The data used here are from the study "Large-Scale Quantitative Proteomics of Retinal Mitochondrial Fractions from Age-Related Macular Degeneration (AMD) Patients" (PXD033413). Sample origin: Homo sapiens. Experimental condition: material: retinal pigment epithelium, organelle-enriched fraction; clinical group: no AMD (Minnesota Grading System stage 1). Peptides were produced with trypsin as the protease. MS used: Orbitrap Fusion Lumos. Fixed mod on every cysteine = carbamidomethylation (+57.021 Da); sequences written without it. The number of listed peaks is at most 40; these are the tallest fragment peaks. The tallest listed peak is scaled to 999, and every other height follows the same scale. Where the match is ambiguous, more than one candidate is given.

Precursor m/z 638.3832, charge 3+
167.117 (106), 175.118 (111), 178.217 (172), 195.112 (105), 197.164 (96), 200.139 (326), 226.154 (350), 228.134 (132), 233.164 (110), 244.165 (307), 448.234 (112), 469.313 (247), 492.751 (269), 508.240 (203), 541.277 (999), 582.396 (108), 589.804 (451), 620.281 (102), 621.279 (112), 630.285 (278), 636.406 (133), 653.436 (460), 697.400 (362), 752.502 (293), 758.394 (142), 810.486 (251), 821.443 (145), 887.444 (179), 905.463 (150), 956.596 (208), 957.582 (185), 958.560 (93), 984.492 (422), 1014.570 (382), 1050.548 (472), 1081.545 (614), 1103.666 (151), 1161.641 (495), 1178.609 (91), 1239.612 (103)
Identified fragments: {"1161.641": "y10", "653.436": "b6", "1014.570": "y9", "697.400": "y6", "226.154": "y2-H2O", "244.165": "y2", "752.502": "b7", "810.486": "y7", "469.313": "y4", "956.596": "b9", "1103.666": "b10", "636.406": "b6-NH3", "582.396": "b5"}
Shortlist:
1) KIILNAVFGFINNPKPK (99%)
Modifications: none; Chemical formula: C92H149N23O21; Explained intensity: 37%; Source protein: Torsin-1A (TOR1A, O14656); Residues the ladder does not order: K1-N5, P14-K15, P16-K17